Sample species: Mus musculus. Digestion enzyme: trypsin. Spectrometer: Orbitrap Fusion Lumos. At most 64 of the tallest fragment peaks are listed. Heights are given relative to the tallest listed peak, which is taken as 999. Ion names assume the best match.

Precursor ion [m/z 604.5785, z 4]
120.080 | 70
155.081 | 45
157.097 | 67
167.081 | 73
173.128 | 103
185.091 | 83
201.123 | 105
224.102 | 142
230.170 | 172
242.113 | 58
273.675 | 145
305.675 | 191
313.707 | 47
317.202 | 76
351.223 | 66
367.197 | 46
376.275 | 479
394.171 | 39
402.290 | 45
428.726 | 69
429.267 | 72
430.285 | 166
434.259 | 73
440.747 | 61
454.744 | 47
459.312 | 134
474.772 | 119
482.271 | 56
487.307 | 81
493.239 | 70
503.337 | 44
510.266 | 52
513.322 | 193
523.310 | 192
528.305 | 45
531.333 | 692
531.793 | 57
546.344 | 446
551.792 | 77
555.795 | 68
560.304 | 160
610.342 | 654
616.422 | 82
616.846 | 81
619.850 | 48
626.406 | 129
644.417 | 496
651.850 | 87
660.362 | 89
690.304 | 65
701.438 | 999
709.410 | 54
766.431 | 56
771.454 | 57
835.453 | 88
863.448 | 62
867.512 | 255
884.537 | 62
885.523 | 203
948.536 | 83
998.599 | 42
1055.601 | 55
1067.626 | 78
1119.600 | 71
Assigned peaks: 376.275 = y1; 523.310 = y2; 610.342 = y3; 305.675 = y3²⁺; 709.410 = y4; 766.431 = y5; 317.202 = b1; 430.285 = b2; 531.333 = b3; 644.417 = b4; 701.438 = b5; 885.523 = b7; 998.599 = b8; 459.312 = y2-CH4SO; 546.344 = y3-CH4SO; 273.675 = y3-CH4SO²⁺; 835.453 = y6-H3PO4; 948.536 = y7-H3PO4; 474.772 = y7-H3PO4²⁺; 531.793 = y8-H3PO4²⁺; 1119.600 = y9-H3PO4; 560.304 = y9-H3PO4²⁺; 616.846 = y10-H3PO4²⁺; 660.362 = y11-H3PO4²⁺; 513.322 = b3-H2O; 626.406 = b4-H2O; 867.512 = b7-H2O; 1067.626 = b9-H2O; 402.290 = a2; 503.337 = a3; 616.422 = a4; 155.081 = internal-GP; 157.097 = internal-GV; 167.081 = internal-PS-H2O; 173.128 = internal-SL-CO; 185.091 = internal-PS; 201.123 = internal-SL; 224.102 = internal-GPS-H2O; 242.113 = internal-GPS; 230.170 = intact tag
Proposed sequence: (tmt)-SLTLGPSLSLGNIS(ph)GVSM(ox)K(tmt) (99%)
Elemental formula: C96[13C]8H182N23[15N]2O35PS
Calculated monoisotopic mass: 2414.2898 Da
Error: -2.0 ppm
Explained intensity: 83%
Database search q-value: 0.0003
Neutral mass: 2414.285 Da
Residues the ladder does not order: P6-S7, S9-S14